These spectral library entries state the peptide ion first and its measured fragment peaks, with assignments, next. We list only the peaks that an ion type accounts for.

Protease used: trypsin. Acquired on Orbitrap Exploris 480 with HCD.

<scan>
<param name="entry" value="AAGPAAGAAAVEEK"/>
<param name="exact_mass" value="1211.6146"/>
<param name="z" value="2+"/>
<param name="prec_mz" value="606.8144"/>
<mz>115.086 129.102 130.086 143.081 147.112 200.102 226.118 240.134 258.145 269.159 276.155 297.155 368.192 405.197 507.267 575.300 646.336 717.369 774.396 845.431 916.476</mz>
<intensity>18 100 16 14 36 8 30 16 11 8 7 17 10 8 13 8 8 8 37 30 15</intensity>
<label>"a2" "y1-H2O" "y1-NH3" "b2" "y1" "b3" "int(AGP)" "int(PAA)" "y2-H2O" "a4" "y2" "b4" "b5" "y3" "y11++" "y5" "y6" "y7" "y8" "y9" "y10"</label>
</scan>
Estimated confidence: 0.99